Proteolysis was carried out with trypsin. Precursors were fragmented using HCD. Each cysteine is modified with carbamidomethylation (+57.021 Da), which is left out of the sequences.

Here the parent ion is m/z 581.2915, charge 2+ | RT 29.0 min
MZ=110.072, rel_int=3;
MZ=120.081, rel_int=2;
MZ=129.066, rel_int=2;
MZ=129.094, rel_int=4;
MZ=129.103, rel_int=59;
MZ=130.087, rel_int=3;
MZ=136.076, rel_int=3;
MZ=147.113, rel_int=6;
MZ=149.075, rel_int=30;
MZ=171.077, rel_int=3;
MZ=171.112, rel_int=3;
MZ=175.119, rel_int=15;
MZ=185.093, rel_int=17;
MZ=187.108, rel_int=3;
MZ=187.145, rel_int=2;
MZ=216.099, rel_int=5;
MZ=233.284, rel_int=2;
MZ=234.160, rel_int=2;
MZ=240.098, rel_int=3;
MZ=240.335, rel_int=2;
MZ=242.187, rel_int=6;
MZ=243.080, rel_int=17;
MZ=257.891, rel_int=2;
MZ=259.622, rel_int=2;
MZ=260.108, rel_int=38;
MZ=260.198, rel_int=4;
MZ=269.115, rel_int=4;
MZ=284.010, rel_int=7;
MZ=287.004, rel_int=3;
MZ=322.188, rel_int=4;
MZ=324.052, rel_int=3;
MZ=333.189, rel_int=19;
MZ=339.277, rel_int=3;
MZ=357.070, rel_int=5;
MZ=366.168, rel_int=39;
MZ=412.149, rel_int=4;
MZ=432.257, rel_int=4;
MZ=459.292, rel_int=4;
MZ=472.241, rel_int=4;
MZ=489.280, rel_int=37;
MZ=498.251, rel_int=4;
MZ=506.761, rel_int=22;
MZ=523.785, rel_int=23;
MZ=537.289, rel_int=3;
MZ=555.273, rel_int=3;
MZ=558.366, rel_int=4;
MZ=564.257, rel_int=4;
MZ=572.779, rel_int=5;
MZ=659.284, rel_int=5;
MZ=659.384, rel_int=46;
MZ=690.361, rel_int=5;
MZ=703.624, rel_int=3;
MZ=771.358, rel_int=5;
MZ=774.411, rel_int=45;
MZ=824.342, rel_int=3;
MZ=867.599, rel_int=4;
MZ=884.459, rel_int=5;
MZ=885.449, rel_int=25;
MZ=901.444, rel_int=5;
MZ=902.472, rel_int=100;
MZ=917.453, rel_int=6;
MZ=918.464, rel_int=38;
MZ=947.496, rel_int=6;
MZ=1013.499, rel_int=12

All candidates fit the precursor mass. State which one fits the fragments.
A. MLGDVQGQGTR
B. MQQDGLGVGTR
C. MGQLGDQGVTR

Answer: B

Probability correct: 0.99
Peak assignments: 902.472: y9; 659.384: y7; 774.411: y8; 260.108: b2; 489.280: y5; 885.449: y9-17; 506.761: y10-18^2+; 333.189: y3; 243.080: b2-17; 175.119: y1; 1013.499: y10-17; 572.779: precursor-17^2+; 884.459: y9-18; 432.257: y4; 171.112: int(GL)